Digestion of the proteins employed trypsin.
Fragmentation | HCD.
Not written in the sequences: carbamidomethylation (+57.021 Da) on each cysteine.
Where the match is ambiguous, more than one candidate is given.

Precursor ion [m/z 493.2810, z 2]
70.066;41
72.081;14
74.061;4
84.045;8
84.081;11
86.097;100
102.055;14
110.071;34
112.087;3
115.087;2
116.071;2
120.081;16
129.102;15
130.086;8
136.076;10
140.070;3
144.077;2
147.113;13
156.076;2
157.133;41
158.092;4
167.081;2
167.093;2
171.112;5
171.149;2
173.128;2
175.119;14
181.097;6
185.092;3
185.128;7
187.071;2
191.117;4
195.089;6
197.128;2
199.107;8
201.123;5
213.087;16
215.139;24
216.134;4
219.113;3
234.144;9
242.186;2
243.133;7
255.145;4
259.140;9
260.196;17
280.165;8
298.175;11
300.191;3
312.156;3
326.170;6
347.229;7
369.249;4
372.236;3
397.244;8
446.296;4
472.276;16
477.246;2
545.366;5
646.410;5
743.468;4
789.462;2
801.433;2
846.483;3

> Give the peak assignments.
147.113 (y1), 260.196 (y2), 472.276 (y4), 801.433 (y7), 185.128 (b2), 129.102 (y1-H2O), 130.086 (y1-NH3), 242.186 (y2-H2O), 157.133 (a2), 173.128 (int. TV-CO), 185.092 (int. PD-CO), 197.128 (int. VP), 201.123 (int. TV), 213.087 (int. PD), 215.139 (int. IE-CO), 243.133 (int. IE), 280.165 (int. TVP-H2O), 298.175 (int. TVP), 312.156 (int. VPD), 326.170 (int. PDL), 70.066 (P immonium), 72.081 (V immonium), 74.061 (T immonium), 84.045 (E-H2O immonium), 84.081 (K-NH3 immonium), 86.097 (L/I immonium), 102.055 (E immonium)

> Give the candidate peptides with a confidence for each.
AIETVPDLK, 90%

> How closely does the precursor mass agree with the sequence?
The m/z should be 493.2819 in theory, so the error is -1.7 ppm.

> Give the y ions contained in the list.
y1, y2, y4 and y7.

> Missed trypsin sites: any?
None were missed.

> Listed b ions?
b2.